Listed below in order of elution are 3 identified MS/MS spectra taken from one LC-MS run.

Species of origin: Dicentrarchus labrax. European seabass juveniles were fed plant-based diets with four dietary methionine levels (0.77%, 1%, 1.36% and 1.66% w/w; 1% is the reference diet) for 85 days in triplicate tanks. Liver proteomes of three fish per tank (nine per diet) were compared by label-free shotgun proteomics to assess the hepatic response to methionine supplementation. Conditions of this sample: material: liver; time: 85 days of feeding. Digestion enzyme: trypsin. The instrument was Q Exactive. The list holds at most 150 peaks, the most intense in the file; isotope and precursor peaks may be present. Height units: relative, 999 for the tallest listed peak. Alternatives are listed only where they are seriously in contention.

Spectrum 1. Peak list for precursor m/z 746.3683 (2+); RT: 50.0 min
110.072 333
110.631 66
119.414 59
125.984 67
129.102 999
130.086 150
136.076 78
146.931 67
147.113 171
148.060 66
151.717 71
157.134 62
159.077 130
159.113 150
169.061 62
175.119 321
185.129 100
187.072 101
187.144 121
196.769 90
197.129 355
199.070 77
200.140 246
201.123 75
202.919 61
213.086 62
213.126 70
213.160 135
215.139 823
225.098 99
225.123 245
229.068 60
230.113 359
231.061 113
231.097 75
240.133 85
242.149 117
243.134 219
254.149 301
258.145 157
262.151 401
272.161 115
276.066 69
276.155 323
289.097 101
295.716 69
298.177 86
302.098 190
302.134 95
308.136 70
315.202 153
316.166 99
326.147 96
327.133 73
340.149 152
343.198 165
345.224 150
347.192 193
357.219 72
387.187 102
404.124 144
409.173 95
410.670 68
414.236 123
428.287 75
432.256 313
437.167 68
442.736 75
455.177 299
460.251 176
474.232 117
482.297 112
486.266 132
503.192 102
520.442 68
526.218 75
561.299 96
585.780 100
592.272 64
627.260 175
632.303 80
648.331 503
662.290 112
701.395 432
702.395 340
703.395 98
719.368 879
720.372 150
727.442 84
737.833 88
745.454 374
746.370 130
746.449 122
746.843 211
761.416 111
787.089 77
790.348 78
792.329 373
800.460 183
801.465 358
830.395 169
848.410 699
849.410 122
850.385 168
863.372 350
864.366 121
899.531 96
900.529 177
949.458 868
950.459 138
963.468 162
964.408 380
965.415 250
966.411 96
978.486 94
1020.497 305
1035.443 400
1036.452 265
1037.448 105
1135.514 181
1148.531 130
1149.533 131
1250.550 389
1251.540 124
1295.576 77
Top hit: LTGALATAC[Carbamidomethyl]GDDAVR at M+1
Est. probability: 99%
Theoretical neutral mass: 1489.7195 Da; From protein: Probable cytosolic iron-sulfur protein assembly protein CIAO1 (CIAO1, A0A8P4GMD4); Position in protein: 257-271
Assigned peaks: 175.119: y1, 187.144: a2, 197.129: b2-H2O, 215.139: b2, 230.113: int. TGA, 242.149: int. GAL, 254.149: b3-H2O, 272.161: b3, 289.097: int. AC[Carbamidomethyl]G, 302.098: int. DDA, 315.202: a4, 343.198: b4, 345.224: y3, 404.124: int. AC[Carbamidomethyl]GD, 460.251: y4, 632.303: y6, 792.329: y7, 863.372: y8, 964.408: y9, 965.415: y9 isotope, 966.411: y9 2nd isotope, 1035.443: y10, 1036.452: y10 isotope, 1037.448: y10 2nd isotope, 1148.531: y11, 1149.533: y11 isotope

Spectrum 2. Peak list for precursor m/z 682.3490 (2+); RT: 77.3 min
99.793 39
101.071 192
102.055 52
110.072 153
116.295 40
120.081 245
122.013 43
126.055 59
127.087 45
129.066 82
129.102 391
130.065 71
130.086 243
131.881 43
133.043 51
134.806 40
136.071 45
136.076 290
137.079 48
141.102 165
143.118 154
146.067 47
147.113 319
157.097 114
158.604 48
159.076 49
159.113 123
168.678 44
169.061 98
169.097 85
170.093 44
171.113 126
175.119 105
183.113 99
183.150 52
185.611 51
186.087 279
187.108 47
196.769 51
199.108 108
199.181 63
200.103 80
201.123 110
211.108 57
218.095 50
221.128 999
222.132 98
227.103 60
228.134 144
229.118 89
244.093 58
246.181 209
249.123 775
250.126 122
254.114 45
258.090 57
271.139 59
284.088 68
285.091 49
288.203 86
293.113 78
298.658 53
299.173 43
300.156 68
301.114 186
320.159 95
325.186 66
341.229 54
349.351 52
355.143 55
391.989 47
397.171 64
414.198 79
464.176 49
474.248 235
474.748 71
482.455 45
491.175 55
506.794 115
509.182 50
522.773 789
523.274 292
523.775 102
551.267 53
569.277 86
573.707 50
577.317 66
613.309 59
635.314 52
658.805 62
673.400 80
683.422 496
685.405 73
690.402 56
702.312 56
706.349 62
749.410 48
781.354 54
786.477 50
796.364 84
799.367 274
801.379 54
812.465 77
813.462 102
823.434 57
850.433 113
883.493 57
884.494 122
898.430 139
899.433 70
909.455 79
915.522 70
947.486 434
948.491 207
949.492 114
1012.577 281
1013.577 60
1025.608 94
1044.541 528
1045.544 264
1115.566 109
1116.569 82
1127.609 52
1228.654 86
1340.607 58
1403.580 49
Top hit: TFAPPC[Carbamidomethyl]LTTEVK
Est. probability: 99%
Theoretical neutral mass: 1362.6853 Da; Precursor mass error: -1.4 ppm; Specificity: one end was not made by the enzyme
Assigned peaks: 102.055: imm(E), 120.081: imm(F), 129.102: y1-H2O, 130.086: y1-NH3, 133.043: imm(C(cam)), 141.102: int. AP-CO, 147.113: y1, 169.097: int. AP, 201.123: int. EV-CO, 211.108: int. EV-H2O, 221.128: a2, 222.132: a2 isotope, 229.118: int. EV, 246.181: y2, 249.123: b2, 250.126: b2 isotope, 258.090: int. PC[Carbamidomethyl], 320.159: b3, 355.143: int. PPC[Carbamidomethyl], 474.248: y8++, 474.748: y8++ isotope, 522.773: y9++, 523.274: y9++ isotope, 523.775: y9++ 2nd isotope, 569.277: int. PPC[Carbamidomethyl]LT, 577.317: y5, 690.402: y6, 702.312: int. PC[Carbamidomethyl]LTTE, 850.433: y7, 947.486: y8, 948.491: y8 isotope, 949.492: y8 2nd isotope, 1044.541: y9, 1045.544: y9 isotope, 1115.566: y10, 1116.569: y10 isotope

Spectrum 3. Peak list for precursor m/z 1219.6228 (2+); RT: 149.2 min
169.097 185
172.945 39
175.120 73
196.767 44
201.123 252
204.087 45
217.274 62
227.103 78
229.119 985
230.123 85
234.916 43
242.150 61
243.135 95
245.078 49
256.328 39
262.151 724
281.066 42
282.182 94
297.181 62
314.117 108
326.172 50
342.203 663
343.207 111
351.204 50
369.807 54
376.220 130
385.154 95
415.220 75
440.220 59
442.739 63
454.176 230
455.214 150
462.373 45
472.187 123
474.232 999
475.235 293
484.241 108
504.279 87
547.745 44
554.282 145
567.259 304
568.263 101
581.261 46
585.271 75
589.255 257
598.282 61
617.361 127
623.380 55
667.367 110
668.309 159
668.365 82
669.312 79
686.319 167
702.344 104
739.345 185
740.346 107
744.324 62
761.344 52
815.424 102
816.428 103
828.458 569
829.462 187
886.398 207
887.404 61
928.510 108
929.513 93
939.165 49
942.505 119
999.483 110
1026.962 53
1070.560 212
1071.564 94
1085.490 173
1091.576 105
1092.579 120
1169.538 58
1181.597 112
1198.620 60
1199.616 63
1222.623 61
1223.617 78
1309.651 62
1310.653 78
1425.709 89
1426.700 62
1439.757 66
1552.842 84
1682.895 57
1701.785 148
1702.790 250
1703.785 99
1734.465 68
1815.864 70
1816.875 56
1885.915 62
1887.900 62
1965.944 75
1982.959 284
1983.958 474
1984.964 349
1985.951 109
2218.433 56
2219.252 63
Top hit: VELLPALSDNYMYLLIDPDSR at M+1
Est. probability: 99%
Theoretical neutral mass: 2436.2247 Da; From protein: Hydroxyacylglutathione hydrolase, mitochondrial (LOC127356171, A0A8C4EV95); Position in protein: 58-78
Assigned peaks: 169.097: int. PA, 175.120: y1, 201.123: a2, 229.119: b2, 230.123: b2 isotope, 243.135: int. EL, 262.151: y2, 282.182: int. LPA, 326.172: int. IDP, 342.203: b3, 343.207: b3 isotope, 474.232: y4, 475.235: y4 isotope, 484.241: int. PALSD, 589.255: y5, 598.282: int. PALSDN, 623.380: b6, 702.344: y6, 815.424: y7, 816.428: y7 isotope, 928.510: y8, 929.513: y8 isotope, 1091.576: y9, 1092.579: y9 isotope, 1222.623: y10, 1223.617: y10 isotope, 1701.785: y14, 1702.790: y14 isotope, 1703.785: y14 2nd isotope, 1885.915: y16, 1965.944: y17-NH3, 1982.959: y17, 1983.958: y17 isotope, 1984.964: y17 2nd isotope, 1985.951: y17 3rd isotope